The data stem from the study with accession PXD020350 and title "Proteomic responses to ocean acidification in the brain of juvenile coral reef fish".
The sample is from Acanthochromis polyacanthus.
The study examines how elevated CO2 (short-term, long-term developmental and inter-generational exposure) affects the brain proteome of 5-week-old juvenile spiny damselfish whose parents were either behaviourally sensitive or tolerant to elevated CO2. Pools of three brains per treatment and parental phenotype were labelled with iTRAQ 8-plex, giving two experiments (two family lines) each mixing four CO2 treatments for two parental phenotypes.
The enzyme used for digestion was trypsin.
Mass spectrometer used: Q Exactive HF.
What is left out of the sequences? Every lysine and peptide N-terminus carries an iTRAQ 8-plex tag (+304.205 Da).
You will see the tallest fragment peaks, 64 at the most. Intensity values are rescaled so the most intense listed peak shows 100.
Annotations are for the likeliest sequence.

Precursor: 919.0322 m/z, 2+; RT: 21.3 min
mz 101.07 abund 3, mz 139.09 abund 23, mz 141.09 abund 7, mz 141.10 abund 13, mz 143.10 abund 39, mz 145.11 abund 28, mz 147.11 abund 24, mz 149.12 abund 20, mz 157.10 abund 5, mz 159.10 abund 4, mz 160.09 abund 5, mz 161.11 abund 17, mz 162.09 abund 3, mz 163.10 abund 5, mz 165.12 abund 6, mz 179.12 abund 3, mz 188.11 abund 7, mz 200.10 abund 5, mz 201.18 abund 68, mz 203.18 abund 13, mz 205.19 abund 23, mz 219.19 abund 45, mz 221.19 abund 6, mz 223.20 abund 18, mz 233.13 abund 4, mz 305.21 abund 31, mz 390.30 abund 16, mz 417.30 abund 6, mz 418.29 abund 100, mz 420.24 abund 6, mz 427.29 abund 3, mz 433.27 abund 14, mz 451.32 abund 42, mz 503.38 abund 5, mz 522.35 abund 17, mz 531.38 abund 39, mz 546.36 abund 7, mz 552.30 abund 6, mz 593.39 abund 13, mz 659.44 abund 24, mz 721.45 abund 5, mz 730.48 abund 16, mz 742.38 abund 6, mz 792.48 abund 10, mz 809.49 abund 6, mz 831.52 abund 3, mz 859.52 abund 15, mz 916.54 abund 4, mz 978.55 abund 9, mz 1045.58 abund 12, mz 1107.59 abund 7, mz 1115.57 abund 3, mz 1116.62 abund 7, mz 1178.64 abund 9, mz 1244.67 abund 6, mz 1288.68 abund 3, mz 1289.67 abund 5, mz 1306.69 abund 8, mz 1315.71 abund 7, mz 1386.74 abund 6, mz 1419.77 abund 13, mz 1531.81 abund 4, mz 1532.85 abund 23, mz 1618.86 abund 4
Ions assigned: {"Imm-Q": 101.07, "internal-QA": 200.10, "cleaved tag": 305.21, "a1": 390.30, "b1": 418.29, "y1": 451.32, "a2": 503.38, "y2": 522.35, "b2": 531.38, "y3": 593.39, "b3": 659.44, "y4": 721.45, "b4": 730.48, "y5": 792.48, "a5": 831.52, "b5": 859.52, "b6": 916.54, "y7": 978.55, "b7": 1045.58, "y8": 1107.59, "b8": 1116.62, "y9": 1178.64, "b9": 1244.67, "y10-H2O": 1288.68, "y10-NH3": 1289.67, "y10": 1306.69, "b10": 1315.71, "b11": 1386.74, "y11": 1419.77}
Leading candidate: IIQAEGEAQAAK
Probability: 99%
Molecular formula: C66[13C]14H137N21[15N]2O25
Theoretical neutral mass: 1836.0566 Da
Mass error: -3.7 ppm
Bonds covered: 11 of 11
From protein: Prohibitin (A0A3Q1G9X9)
Protein positions: 233-244
Taxon: Acanthochromis polyacanthus